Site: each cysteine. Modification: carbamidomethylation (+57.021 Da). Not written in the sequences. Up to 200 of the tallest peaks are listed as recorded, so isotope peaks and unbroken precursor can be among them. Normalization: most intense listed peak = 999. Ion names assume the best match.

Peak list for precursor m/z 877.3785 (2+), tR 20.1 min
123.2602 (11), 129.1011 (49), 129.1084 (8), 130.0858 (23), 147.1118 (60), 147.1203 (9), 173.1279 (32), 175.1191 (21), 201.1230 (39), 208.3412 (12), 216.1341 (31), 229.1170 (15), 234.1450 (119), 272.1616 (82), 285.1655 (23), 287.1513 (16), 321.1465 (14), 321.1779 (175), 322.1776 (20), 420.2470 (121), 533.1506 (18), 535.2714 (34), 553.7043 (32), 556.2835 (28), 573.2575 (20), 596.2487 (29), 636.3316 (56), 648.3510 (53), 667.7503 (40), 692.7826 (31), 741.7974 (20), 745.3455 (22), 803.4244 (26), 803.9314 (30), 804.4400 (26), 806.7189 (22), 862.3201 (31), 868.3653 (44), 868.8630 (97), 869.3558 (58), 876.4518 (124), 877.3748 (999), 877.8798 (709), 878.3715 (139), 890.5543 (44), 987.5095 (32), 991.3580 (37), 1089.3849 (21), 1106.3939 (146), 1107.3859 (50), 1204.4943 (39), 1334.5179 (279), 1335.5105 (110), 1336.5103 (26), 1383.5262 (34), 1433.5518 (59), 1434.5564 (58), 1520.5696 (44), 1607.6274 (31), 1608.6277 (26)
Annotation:
129.1011 y1-H2O
130.0858 y1-NH3
147.1118 y1
201.1230 internal DL-CO
216.1341 y2-H2O
229.1170 internal DL
234.1450 y2
285.1655 b2
321.1779 y3
420.2470 y4
535.2714 y5
553.7043 b8++
573.2575 b4
648.3510 y6
667.7503 b10++
862.3201 b6
868.3653 precursor-H2O++
868.8630 precursor-NH3++
877.3748 precursor++
877.8798 precursor++ isotope
991.3580 b7
1089.3849 b8-NH3
1106.3939 b8
1334.5179 b10
1335.5105 b10 isotope
1336.5103 b10 2nd isotope
1433.5518 b11
1434.5564 b11 isotope
1607.6274 b13
1608.6277 b13 isotope
Interpretation: RQQCCEEDLDVSSK (0.99)
Monoisotopic mass: 1752.7407 Da | Precursor error: +1.0 ppm | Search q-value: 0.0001 | Source protein: G patch domain-containing protein 4 (Gpatch4, Q3TFK5) | Species: Mus musculus | Precursor neutral mass: 1752.742 Da | Order taken from the database: R1-Q2, Q3-C4, C5-E6

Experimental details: The sample was sourced from Mus musculus. Experimental condition: strain: B16F10; material: cells; genotype: stable expression of TurboID-MFN2; extract: streptavidin pull-down of biotinylated proteins. Proteolytic enzyme: trypsin. Spectra were recorded on Q Exactive using HCD fragmentation.